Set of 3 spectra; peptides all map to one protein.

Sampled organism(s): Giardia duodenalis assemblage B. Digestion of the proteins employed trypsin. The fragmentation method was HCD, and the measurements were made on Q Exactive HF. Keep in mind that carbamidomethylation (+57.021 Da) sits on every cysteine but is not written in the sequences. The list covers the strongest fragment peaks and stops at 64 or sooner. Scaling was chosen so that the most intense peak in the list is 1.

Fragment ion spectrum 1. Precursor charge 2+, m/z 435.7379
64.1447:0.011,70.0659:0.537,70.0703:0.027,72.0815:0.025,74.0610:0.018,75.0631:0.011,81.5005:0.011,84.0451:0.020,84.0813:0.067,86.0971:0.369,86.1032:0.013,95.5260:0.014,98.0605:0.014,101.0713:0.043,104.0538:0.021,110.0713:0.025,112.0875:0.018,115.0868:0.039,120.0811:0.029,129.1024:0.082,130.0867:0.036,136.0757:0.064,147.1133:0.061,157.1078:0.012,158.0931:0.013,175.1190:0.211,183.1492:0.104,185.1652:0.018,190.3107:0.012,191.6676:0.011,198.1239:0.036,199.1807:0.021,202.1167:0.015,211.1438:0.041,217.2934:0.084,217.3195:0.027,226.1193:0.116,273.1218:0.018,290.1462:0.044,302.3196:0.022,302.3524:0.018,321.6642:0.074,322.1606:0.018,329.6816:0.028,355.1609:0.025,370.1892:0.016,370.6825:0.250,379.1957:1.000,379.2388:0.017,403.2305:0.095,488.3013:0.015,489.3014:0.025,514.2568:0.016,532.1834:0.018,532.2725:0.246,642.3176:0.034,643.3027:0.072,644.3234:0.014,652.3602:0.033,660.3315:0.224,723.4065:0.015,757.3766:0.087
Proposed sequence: LPQEIDR
Estimated confidence: 99%
Peak labels:
  379.20 y6 2+
  70.07 P immonium
  86.10 L/I immonium
  370.68 y6-NH3 2+
  532.27 y4
  660.33 y5
  175.12 y1
  226.12 internal PQ
  183.15 a2
  403.23 y3
  321.66 y5-H2O 2+
  643.30 y5-NH3
  290.15 y2
  101.07 Q immonium
  211.14 b2
  198.12 internal PQ-CO
  642.32 y5-H2O
  355.16 internal PQE
  84.05 E-H2O immonium
  112.09 R-NH3 immonium
  273.12 y2-NH3
  370.19 y6-H2O 2+
  514.26 y4-H2O
  158.09 y1-NH3
  157.11 y1-H2O

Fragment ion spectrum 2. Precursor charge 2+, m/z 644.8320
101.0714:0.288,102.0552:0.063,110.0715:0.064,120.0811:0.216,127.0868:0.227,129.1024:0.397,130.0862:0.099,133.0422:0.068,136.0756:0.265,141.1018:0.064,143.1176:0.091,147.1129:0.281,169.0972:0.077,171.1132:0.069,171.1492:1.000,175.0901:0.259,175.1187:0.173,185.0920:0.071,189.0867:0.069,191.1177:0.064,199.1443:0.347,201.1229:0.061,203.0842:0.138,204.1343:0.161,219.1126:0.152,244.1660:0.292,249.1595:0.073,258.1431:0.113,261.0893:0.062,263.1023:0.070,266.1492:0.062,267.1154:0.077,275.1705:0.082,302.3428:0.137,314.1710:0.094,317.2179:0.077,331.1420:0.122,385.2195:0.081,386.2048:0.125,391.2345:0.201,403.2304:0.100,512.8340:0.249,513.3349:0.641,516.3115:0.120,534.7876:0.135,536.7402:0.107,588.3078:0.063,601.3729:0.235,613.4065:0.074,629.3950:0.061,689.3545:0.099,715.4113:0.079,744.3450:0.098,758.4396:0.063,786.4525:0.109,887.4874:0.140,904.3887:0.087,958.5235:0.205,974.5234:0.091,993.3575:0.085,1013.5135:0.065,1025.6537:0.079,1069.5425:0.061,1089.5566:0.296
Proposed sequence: AMQAEELLQQK
Estimated confidence: 99%
Peak labels:
  129.10 y1-H2O
  101.07 Q immonium
  147.11 y1
  175.09 a2
  958.52 y8
  887.49 y7
  203.08 b2
  534.79 y9-H2O 2+
  386.20 y3-NH3
  331.14 b3
  516.31 y4
  258.14 y2-NH3
  403.23 y3
  130.09 y1-NH3
  275.17 y2
  385.22 y3-H2O
  102.06 E immonium
  758.44 y6
  1069.54 y9-NH3
  629.40 y5
Another precursor seems to contribute: VVDSTANPIFPK (2+), giving b2 199.14, y2 244.17, b3 314.17, y3 391.23, y5 601.37, y6 715.41, y7 786.45, y9 974.52, y10 1089.56

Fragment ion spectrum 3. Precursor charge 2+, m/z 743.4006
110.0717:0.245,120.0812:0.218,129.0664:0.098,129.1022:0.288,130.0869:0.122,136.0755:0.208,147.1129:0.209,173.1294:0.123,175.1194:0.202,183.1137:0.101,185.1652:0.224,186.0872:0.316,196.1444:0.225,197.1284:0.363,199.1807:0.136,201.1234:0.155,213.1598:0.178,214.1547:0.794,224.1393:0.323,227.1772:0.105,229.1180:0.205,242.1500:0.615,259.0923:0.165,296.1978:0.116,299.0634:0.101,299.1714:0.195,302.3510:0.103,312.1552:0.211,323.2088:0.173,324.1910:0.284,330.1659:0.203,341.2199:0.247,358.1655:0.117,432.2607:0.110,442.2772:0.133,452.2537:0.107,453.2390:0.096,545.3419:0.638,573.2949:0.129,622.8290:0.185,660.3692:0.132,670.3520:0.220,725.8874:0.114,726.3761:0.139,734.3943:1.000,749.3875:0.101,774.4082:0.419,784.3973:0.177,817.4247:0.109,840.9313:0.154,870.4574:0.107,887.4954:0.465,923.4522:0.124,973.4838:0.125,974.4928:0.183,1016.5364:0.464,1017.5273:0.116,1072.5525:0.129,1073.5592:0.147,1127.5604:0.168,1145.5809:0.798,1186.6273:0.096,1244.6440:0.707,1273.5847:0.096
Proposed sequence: QLVEELNDLREK
Estimated confidence: 99%
Peak labels:
  734.39 p-H2O 2+
  1145.58 y9
  214.15 a2
  1244.64 y10
  545.34 y4
  242.15 b2
  887.50 y7
  1016.54 y8
  774.41 y6
  224.14 b2-H2O
  129.10 y1-H2O
  324.19 b3-NH3
  341.22 b3
  185.17 internal LV-CO
  670.35 b11 2+
  147.11 y1
  229.12 internal VE
  622.83 y10 2+
  213.16 internal LV
  323.21 b3-H2O
  1127.56 y9-H2O
  259.09 internal EE
  201.12 internal VE-CO
  660.37 y5
  573.29 y9 2+
  923.45 b8-H2O
  130.09 y1-NH3
  432.26 y3
  452.25 b4-H2O
  453.24 b4-NH3

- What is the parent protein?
  Median body protein / Chromosome segregation protein SMC (QR46_1201, A0A132NXI7).

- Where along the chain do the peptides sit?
  LPQEIDR (197-203), AMQAEELLQQK (327-337), QLVEELNDLREK (452-463).

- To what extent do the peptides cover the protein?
  30 of 857 amino acid residues (4%).